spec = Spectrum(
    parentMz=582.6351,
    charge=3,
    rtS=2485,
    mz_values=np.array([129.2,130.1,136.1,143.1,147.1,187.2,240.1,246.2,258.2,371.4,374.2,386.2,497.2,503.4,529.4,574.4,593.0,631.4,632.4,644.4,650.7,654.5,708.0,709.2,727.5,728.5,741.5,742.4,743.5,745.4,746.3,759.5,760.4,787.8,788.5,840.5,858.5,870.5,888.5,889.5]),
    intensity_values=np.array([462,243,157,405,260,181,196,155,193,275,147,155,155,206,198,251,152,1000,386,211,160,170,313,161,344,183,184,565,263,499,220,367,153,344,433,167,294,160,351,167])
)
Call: ADKLTDTLEQGAEQVK (99%)
Modifications: none | Elemental formula: C73H124N20O29 | Monoisotopic mass: 1744.8843 Da | Share of listed intensity explained: 58% | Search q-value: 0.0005 | Protein match: Tropomyosin (A0A913XRC7) | Protein positions: 150-165 | Species: Exaiptasia diaphana | Precursor neutral mass: 1744.883 Da
Peaks accounted for: 147.1 -> y1, 246.2 -> y2, 374.2 -> y3, 503.4 -> y4, 574.4 -> y5, 631.4 -> y6, 759.5 -> y7, 888.5 -> y8, 187.2 -> b2, 529.4 -> b5, 644.4 -> b6, 745.4 -> b7, 858.5 -> b8, 129.2 -> y1-H2O, 870.5 -> y8-H2O, 727.5 -> b7-H2O, 840.5 -> b8-H2O, 632.4 -> y6 iso1, 728.5 -> b7-H2O iso1, 746.3 -> b7 iso1, 760.4 -> y7 iso1, 889.5 -> y8 iso1

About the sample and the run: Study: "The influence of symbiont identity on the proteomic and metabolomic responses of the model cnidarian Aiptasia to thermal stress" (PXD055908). Derived from Exaiptasia diaphana. Host fraction separated from symbionts by centrifugation, freeze-dried; proteins from metabolite-extraction pellet by filter-aided prep (SDC, reduction, alkylation, trypsin), C18 desalting; nanoLC C18 gradient, Orbitrap Fusion Lumos DDA top-20 HCD, ion-trap MS2. Recorded for this sample: material: host tissue fraction (symbionts removed). Proteolysis: trypsin. MS2 spectra: HCD, acquired on Orbitrap Fusion Lumos. Expect fragment mass errors of up to 0.5 m/z.